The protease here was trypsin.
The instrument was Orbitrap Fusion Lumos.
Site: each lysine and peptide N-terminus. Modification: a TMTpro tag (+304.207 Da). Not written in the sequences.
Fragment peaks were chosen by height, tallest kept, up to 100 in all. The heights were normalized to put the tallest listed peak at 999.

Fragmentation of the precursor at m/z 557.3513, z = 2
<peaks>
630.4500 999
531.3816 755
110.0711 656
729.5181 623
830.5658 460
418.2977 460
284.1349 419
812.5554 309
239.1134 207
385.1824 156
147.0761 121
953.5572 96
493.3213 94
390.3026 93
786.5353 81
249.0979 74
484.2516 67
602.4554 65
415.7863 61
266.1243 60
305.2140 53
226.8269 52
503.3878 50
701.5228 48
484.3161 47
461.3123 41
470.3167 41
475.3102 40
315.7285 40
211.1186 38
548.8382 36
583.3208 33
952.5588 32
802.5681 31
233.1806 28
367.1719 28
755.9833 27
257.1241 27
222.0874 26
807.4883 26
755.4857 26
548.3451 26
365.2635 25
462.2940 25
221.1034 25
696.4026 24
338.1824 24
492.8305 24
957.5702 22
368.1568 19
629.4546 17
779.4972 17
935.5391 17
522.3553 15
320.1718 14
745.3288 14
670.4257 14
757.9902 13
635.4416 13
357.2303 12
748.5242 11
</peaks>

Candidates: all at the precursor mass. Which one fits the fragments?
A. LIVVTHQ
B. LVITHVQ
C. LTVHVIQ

Answer: A
For the b and y ions, the match counts are 12 for A, 6 for B and 5 for C.

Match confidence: confident, 99%
Peak labels: 110.0711 -> imm(H), 147.0761 -> y1, 211.1186 -> internal-TH-CO, 221.1034 -> internal-TH-H2O, 239.1134 -> internal-TH, 266.1243 -> y2-H2O, 284.1349 -> y2, 305.2140 -> cleaved tag, 320.1718 -> internal-VTH-H2O, 338.1824 -> internal-VTH, 367.1719 -> y3-H2O, 368.1568 -> y3-NH3, 385.1824 -> y3, 390.3026 -> a1, 418.2977 -> b1, 475.3102 -> b6-H2O^2+, 484.2516 -> y4, 484.3161 -> b6^2+, 503.3878 -> a2, 531.3816 -> b2, 548.3451 -> prec-H2O^2+, 548.8382 -> prec-NH3^2+, 583.3208 -> y5, 602.4554 -> a3, 630.4500 -> b3, 696.4026 -> y6, 701.5228 -> a4, 729.5181 -> b4, 802.5681 -> a5, 812.5554 -> b5-H2O, 830.5658 -> b5